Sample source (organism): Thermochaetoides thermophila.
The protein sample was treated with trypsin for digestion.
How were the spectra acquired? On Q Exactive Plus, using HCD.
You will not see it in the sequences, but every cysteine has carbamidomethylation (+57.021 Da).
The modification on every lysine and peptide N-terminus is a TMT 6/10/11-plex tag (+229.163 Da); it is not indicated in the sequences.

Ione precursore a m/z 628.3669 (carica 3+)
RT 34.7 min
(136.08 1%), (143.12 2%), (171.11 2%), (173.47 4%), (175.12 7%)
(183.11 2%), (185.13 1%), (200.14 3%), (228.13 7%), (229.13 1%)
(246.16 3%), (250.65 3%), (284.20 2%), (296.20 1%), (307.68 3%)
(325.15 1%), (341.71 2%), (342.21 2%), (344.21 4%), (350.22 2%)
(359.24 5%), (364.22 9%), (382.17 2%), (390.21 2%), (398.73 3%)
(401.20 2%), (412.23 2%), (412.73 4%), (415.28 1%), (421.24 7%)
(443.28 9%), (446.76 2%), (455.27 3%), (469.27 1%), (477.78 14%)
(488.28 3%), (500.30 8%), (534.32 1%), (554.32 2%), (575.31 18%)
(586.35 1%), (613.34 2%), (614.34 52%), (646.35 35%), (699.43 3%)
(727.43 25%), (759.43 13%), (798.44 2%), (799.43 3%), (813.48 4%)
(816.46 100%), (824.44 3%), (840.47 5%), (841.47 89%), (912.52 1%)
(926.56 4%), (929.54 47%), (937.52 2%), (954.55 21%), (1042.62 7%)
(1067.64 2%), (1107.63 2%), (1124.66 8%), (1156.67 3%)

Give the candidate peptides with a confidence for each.
NVGNLNILGIASELAR (high, 99%)

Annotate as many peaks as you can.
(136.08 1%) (?), (143.12 2%) (int. LG-CO), (171.11 2%) (int. LG), (173.47 4%) (?), (175.12 7%) (y1)
(183.11 2%) (?), (185.13 1%) (int. IA), (200.14 3%) (int. NL-CO), (228.13 7%) (int. NL), (229.13 1%) (y2-NH3)
(246.16 3%) (y2), (250.65 3%) (?), (284.20 2%) (int. ILG), (296.20 1%) (?), (307.68 3%) (?)
(325.15 1%) (?), (341.71 2%) (?), (342.21 2%) (y3-NH3), (344.21 4%) (b1), (350.22 2%) (?)
(359.24 5%) (y3), (364.22 9%) (?), (382.17 2%) (?), (390.21 2%) (?), (398.73 3%) (?)
(401.20 2%) (int. IASE), (412.23 2%) (?), (412.73 4%) (?), (415.28 1%) (a2), (421.24 7%) (?)
(443.28 9%) (b2), (446.76 2%) (?), (455.27 3%) (?), (469.27 1%) (?), (477.78 14%) (?)
(488.28 3%) (y4), (500.30 8%) (b3), (534.32 1%) (?), (554.32 2%) (?), (575.31 18%) (y5)
(586.35 1%) (a4), (613.34 2%) (?), (614.34 52%) (b4), (646.35 35%) (y6), (699.43 3%) (a5)
(727.43 25%) (b5), (759.43 13%) (y7), (798.44 2%) (y8-H2O), (799.43 3%) (y8-NH3), (813.48 4%) (a6)
(816.46 100%) (y8), (824.44 3%) (b6-NH3), (840.47 5%) (?), (841.47 89%) (b6), (912.52 1%) (y9-NH3)
(926.56 4%) (a7), (929.54 47%) (y9), (937.52 2%) (b7-NH3), (954.55 21%) (b7), (1042.62 7%) (y10)
(1067.64 2%) (b8), (1107.63 2%) (b9-NH3), (1124.66 8%) (b9), (1156.67 3%) (y11)

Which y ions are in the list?
y1, y2, y3, y4, y5, y6, y7, y8, y9, y10 and y11.